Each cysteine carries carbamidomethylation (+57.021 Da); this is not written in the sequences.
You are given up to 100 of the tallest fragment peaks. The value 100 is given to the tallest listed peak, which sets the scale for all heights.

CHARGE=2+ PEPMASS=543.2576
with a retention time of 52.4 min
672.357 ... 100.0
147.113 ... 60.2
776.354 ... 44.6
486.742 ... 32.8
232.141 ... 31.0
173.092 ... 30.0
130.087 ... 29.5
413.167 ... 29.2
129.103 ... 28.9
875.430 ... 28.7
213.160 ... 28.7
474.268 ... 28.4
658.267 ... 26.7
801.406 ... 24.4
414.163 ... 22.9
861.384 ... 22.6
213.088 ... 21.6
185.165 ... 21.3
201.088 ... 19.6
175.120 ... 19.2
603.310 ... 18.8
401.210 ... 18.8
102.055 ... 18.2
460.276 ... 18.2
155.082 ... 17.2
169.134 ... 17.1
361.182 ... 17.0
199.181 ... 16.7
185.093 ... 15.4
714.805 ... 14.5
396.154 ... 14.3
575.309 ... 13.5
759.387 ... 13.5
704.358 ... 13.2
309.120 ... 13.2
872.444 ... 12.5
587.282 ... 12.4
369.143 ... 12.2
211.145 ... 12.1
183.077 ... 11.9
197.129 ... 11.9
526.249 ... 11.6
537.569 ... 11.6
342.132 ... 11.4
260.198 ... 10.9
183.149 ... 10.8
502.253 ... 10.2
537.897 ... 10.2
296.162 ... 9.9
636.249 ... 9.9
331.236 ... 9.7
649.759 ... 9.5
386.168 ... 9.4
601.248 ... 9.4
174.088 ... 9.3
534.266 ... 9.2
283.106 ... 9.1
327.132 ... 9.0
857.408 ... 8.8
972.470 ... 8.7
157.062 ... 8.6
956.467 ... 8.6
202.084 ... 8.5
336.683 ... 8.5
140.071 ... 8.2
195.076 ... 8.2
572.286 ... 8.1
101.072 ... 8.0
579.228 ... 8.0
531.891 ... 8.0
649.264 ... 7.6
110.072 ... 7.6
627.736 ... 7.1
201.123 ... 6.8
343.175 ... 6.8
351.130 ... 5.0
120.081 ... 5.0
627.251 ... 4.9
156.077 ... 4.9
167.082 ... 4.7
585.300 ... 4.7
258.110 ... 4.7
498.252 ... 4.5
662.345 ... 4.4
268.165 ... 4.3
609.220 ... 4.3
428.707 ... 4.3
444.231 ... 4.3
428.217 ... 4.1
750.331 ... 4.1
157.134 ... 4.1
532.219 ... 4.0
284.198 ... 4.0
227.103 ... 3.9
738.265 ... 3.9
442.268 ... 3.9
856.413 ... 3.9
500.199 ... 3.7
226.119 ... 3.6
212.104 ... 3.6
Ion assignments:
y1: 147.113
y2: 260.198
y3: 331.236
y4: 460.276
y5: 575.309
y6: 672.357
y6++: 336.683
y7: 759.387
b2: 213.088
b3: 327.132
b4: 414.163
y1-H2O: 129.103
y1-NH3: 130.087
y4-H2O: 442.268
y8-NH3: 856.413
y8-H2O++: 428.217
y8-NH3++: 428.707
y9-H2O: 956.467
b2-H2O: 195.076
b3-H2O: 309.120
b4-H2O: 396.154
b6-NH3: 609.220
b7-NH3: 738.265
a2: 185.093
a4: 386.168
int PDE: 342.132
int PDEA: 413.167
int PDEAI: 526.249
Imm-Q: 101.072
Imm-E: 102.055
Top hit: (pyro)-QTNSPDEAIK [very strong, 99%]
Elemental formula: C45H72N12O19
Precursor mass error: -2.8 ppm
Share of listed intensity explained: 38%
Source protein: Small ribosomal subunit protein mS39 (PTCD3, A0A8V0YWH6)
Neutral mass: 1084.501 Da
Order not fixed by the main ion series: Q1-T2

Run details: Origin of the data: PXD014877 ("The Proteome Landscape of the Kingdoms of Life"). Sample conditions: organism: Gallus gallus; fraction: high-pH fraction 7. The proteins underwent trypsin digestion. The fragmentation method was HCD, and the measurements were made on Q Exactive.